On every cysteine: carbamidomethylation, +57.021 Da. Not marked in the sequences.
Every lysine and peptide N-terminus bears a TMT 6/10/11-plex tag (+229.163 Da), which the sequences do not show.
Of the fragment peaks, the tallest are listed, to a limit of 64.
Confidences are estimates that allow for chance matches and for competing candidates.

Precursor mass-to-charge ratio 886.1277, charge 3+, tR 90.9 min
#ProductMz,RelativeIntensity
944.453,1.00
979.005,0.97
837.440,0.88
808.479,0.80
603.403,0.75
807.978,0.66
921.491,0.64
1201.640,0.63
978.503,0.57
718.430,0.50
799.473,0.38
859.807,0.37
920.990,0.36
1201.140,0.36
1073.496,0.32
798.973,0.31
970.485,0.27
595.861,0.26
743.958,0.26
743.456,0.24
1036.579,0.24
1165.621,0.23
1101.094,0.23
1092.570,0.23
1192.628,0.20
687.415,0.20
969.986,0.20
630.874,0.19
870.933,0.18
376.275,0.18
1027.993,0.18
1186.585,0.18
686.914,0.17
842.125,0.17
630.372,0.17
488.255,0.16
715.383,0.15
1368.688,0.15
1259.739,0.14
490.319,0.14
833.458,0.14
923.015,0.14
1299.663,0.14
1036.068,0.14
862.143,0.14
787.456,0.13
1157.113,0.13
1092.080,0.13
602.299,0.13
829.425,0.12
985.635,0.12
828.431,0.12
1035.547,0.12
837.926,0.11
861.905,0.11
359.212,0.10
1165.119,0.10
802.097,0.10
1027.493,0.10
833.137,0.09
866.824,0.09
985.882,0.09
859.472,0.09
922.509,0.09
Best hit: EENLNDELLS(+79.97)KDDINK (very high)
Modified residues: phosphorylation on S10; Error: -0.0 ppm; Backbone bonds with an ion: 15 of 15; Measured neutral mass: 2655.361 Da; Order not shown by the fragments: none
Peaks accounted for: b1+ (359.212); y1+ (376.275); b2+ (488.255); y2+ (490.319); y6++ (595.861); b3+ (602.299); y3+ (603.403); y7-H3PO4++ (630.372); y7-H3PO4++ isotope (630.874); y8-H3PO4++ (686.914); y8-H3PO4++ isotope (687.415); b4+ (715.383); y4+ (718.430); y9-H3PO4++ (743.456); y9-H3PO4++ isotope (743.958); y10-H3PO4++ (807.978); y10-H3PO4++ isotope (808.479); b5+ (829.425); y5+ (833.458); b12-H3PO4++ (920.990); b12-H3PO4++ isotope (921.491); y12-H3PO4++ (922.509); y12-H3PO4++ isotope (923.015); b6+ (944.453); b12++ (969.986); b12++ isotope (970.485); b13-H3PO4++ (978.503); b13-H3PO4++ isotope (979.005); b13++ (1027.493); b13++ isotope (1027.993); y14-H3PO4++ (1036.068); y14-H3PO4++ isotope (1036.579); b7+ (1073.496); b8+ (1186.585); y7-H3PO4+ (1259.739); b9+ (1299.663); b10-H3PO4+ (1368.688)

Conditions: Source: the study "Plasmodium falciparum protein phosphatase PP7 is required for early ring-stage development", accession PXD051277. Derived from Plasmodium falciparum 3D7. The sample: strain: 3D7 DiCre PP7-HA:loxP; material: schizonts (saponin-lysed parasite pellet); medium: RPMI 1640 with Albumax II in human erythrocytes; extract: SMOAC phosphopeptide enrichment, basic reversed-phase fractionation; tmt channels: vehicle (DMSO) vs rapamycin-induced PP7 disruption, 5 each; fraction: fraction 4. The digesting enzyme was trypsin. Acquisition details: instrument Orbitrap Eclipse, fragmentation CID.